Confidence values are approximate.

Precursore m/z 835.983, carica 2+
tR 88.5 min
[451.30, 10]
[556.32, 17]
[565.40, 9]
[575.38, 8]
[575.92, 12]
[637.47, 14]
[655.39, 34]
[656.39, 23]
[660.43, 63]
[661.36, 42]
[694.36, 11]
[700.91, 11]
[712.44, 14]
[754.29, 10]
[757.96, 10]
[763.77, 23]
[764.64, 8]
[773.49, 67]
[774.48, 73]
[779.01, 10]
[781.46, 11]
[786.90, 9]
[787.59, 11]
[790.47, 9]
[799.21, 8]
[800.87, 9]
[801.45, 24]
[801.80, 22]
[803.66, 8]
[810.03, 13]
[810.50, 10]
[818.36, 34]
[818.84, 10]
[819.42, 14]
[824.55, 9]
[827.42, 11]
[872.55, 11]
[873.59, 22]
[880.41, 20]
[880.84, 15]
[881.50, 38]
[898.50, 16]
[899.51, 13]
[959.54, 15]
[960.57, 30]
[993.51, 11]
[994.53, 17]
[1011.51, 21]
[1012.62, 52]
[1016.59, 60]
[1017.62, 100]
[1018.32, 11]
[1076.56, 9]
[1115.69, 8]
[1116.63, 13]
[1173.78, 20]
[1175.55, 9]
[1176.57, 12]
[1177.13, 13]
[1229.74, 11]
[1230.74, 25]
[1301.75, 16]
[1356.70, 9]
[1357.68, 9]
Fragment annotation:
- 660.43: y6+
- 773.49: y7+
- 872.55: y8+
- 959.54: y9+
- 1016.59: y10+
- 1115.69: y11+
- 1229.74: y13+
- 556.32: b7+
- 655.39: b8+
- 712.44: b9+
- 898.50: b11+
- 1011.51: b12+
- 637.47: b8-H2O+
- 694.36: b9-H2O+
- 781.46: b10-H2O+
- 880.41: b11-H2O+
- 993.51: b12-H2O+
Suggested sequence: TAVVAGGVGSVLPVFAAR
Match probability: 0.90
Not ruled out: nothing close
Molecular formula: C76H127N21O21; Explained intensity: 31%; Species: Streptomyces formicae; Residues whose order the peaks leave open: T1-A5, P13-R18

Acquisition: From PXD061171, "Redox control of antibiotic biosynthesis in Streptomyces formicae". The origin of the sample is Streptomyces formicae. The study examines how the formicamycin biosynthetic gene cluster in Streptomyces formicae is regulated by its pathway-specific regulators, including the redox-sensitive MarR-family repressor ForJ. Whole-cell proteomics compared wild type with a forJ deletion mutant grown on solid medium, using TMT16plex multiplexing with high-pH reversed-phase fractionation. Sample details: material: whole-cell biomass; medium: SFM agar; time: 5 days growth. Protein cleavage by trypsin. MS/MS on Orbitrap Eclipse, fragmentation by CID. Fragments were measured at unit resolution, so match them within 0.5 m/z.